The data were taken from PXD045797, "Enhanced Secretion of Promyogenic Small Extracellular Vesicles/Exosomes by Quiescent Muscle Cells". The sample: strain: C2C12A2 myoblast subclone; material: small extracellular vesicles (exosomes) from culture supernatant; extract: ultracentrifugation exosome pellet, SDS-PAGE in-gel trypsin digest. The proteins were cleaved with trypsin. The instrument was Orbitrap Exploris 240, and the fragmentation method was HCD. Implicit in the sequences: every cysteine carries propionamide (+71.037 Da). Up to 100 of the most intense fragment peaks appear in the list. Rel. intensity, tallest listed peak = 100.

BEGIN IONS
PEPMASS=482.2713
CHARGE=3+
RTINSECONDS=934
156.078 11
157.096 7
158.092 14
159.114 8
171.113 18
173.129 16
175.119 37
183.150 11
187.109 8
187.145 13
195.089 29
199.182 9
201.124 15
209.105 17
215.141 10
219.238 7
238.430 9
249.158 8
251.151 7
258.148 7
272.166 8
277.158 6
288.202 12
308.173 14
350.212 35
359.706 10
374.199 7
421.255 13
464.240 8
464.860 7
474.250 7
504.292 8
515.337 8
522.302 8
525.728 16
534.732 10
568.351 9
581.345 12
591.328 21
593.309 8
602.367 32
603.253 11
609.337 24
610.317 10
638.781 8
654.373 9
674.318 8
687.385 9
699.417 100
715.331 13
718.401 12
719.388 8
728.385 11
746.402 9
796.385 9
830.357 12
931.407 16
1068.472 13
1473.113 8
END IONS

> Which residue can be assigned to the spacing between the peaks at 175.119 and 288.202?
The separation is 113.083, consistent with leucine or isoleucine (L/I) at residue mass 113.084.

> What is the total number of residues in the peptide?
The peptide has 13 residues.

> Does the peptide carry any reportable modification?
No modification to report.

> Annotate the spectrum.
ion	m/z
y1-NH3	158.09
GL internal	171.11
y1	175.12
IT-CO internal	187.15
b2	195.09
IT internal	215.14
y2	288.20
b3	308.17
y6²⁺	350.21
b4	421.26
b5-H2O	504.29
y4	515.34
b5	522.30
a6	581.35
b6-H2O	591.33
y5	602.37
b6	609.34
y12²⁺	654.37
y6	699.42
a7	718.40
b7-H2O	728.39
b7	746.40

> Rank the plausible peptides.
- HGLITSHPSQVLR (confidence 99%)

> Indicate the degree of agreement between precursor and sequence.
A theoretical m/z of 482.2722 puts the error at -1.8 ppm.

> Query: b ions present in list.
b2, b3, b4, b5, b6 and b7.